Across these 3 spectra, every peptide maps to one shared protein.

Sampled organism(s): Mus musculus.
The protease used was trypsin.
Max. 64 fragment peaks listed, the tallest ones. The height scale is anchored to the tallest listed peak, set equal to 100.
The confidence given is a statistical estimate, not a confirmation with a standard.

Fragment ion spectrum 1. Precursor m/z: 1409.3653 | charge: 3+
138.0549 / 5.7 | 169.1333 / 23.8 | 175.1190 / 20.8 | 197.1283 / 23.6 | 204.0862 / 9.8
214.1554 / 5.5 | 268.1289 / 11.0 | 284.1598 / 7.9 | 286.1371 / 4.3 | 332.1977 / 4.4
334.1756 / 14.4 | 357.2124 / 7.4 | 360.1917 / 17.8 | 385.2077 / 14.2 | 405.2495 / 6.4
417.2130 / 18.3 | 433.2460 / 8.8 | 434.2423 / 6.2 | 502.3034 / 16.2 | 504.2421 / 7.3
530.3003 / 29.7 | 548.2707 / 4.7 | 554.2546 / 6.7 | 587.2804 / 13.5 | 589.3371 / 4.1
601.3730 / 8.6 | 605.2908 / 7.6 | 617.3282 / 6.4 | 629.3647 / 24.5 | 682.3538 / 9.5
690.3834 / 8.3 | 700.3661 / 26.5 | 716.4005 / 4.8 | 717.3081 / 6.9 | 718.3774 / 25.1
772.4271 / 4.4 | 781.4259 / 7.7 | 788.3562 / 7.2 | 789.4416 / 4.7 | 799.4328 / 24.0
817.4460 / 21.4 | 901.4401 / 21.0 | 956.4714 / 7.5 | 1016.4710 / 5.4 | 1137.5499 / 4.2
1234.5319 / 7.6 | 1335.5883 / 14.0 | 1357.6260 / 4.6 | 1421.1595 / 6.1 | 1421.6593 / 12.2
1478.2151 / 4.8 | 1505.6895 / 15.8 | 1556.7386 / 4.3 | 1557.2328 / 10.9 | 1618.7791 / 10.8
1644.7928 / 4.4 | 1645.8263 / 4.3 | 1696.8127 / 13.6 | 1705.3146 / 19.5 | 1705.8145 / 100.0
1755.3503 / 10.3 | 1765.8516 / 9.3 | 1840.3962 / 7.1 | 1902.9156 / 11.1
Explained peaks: {"530.3003": "int. PVYGL", "700.3661": "b(7)-H2O", "718.3774": "b(7)", "629.3647": "int. PVYGLV", "799.4328": "b(8)-H2O", "169.1333": "int. PV-CO", "197.1283": "int. PV", "817.4460": "b(8)", "901.4401": "y(7)", "175.1190": "y(1)", "1705.3146": "y(32)++", "417.2130": "int. PVYG", "360.1917": "int. PVY", "1505.6895": "y(13)", "334.1756": "int. YGL", "385.2077": "b(4)", "1335.5883": "y(11)", "1696.8127": "y(32)-NH3++", "587.2804": "b(6)-H2O", "1421.6593": "y(26)++ M+1", "1902.9156": "y(16)", "268.1289": "b(3)-H2O", "1557.2328": "y(29)++ M+1", "1618.7791": "y(14)", "1765.8516": "y(15)", "433.2460": "int. VYGL", "690.3834": "a(7)", "284.1598": "int. SPV", "1234.5319": "y(10)", "605.2908": "b(6)", "357.2124": "a(4)", "788.3562": "y(6)", "554.2546": "y(4)", "1421.1595": "y(26)++", "1016.4710": "y(8)", "548.2707": "b(5)", "1556.7386": "y(29)++", "286.1371": "b(3)", "1137.5499": "y(20)-NH3++"}
Best candidate: TSPVYGLVPSLGTLGAGSDYAAFVHFLGITSMDLAYTYDR
Reliability: 99%

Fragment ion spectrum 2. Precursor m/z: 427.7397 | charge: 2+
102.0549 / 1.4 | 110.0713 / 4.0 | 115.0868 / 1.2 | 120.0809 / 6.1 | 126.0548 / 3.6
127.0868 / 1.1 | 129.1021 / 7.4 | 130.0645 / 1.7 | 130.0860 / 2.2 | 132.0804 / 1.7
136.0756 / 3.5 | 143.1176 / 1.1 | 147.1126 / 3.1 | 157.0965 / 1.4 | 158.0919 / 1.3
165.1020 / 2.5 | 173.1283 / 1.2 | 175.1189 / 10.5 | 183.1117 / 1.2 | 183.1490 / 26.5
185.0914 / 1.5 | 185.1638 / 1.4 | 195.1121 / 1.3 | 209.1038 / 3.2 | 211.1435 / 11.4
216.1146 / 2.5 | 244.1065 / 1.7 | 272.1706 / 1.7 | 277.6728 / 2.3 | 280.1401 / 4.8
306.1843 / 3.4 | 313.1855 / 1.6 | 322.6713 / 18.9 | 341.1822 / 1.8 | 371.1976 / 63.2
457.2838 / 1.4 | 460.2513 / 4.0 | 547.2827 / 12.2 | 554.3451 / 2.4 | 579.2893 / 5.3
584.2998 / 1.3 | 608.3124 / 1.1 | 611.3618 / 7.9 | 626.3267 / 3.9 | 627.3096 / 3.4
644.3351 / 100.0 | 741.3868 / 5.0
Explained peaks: {"644.3351": "y(6)", "371.1976": "y(7)++", "183.1490": "a(2)", "322.6713": "y(6)++", "547.2827": "y(5)", "211.1435": "b(2)", "175.1189": "y(1)", "129.1021": "int. GV-CO", "741.3868": "y(7)", "460.2513": "y(4)", "626.3267": "y(6)-H2O", "627.3096": "y(6)-NH3", "341.1822": "int. PSGV", "185.0914": "int. PS", "157.0965": "int. GV", "102.0549": "immonium E", "158.0919": "y(1)-NH3", "195.1121": "int. PP"}
Best candidate: LPPSGVER
Reliability: 99%

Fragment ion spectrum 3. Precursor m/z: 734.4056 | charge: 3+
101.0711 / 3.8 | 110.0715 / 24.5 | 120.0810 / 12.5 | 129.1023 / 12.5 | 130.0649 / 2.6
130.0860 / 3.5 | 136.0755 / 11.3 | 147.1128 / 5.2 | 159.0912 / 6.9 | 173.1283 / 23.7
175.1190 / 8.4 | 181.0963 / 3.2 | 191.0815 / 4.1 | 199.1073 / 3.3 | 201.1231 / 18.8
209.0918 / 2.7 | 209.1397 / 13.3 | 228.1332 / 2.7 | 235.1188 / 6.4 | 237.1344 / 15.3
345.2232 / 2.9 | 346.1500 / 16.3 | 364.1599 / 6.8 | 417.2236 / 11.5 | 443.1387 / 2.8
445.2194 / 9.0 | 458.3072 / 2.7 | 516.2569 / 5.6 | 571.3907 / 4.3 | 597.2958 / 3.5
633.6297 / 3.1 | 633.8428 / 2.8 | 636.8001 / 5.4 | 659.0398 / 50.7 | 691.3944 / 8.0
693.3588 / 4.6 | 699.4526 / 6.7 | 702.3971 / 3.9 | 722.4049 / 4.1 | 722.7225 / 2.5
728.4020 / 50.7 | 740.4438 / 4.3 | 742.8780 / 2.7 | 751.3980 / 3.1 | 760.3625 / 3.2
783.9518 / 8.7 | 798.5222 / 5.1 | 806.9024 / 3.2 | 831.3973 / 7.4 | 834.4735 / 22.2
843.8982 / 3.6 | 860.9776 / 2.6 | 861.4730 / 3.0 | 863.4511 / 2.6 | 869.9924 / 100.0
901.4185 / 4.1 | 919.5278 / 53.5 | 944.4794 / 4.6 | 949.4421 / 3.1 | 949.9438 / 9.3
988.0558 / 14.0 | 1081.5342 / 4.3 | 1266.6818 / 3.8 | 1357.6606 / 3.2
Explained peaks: {"869.9924": "y(16)++", "919.5278": "y(17)++", "659.0398": "y(18)+++", "728.4020": "prec-H2O+++", "110.0715": "immonium H", "834.4735": "y(15)++", "346.1500": "b(3)-H2O", "237.1344": "int. HV", "988.0558": "y(18)++", "209.1397": "int. HV-CO", "445.2194": "b(4)-H2O", "783.9518": "y(14)++", "175.1190": "y(1)", "691.3944": "y(19)+++", "364.1599": "b(3)", "699.4526": "y(6)", "235.1188": "int. PH", "516.2569": "b(5)-H2O", "636.8001": "b(12)-H2O++", "798.5222": "y(7)", "571.3907": "y(5)", "101.0711": "immonium Q", "199.1073": "a(2)", "806.9024": "b(15)-H2O++", "861.4730": "y(16)-NH3++", "345.2232": "y(3)", "742.8780": "b(14)-H2O++", "458.3072": "y(4)", "228.1332": "int. VQ", "209.0918": "b(2)-H2O", "863.4511": "b(16)-H2O++", "860.9776": "y(16)-H2O++"}
Best candidate: EPHVATSPRDEALVQLLLGR
Reliability: 99%

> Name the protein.
Aminopeptidase NAALADL1 (Naaladl1, Q7M758).

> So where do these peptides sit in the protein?
EPHVATSPRDEALVQLLLGR (72-91), LPPSGVER (244-251), TSPVYGLVPSLGTLGAGSDYAAFVHFLGITSMDLAYTYDR (499-538).

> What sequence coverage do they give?
Of 745 residues, they cover 68 (9%).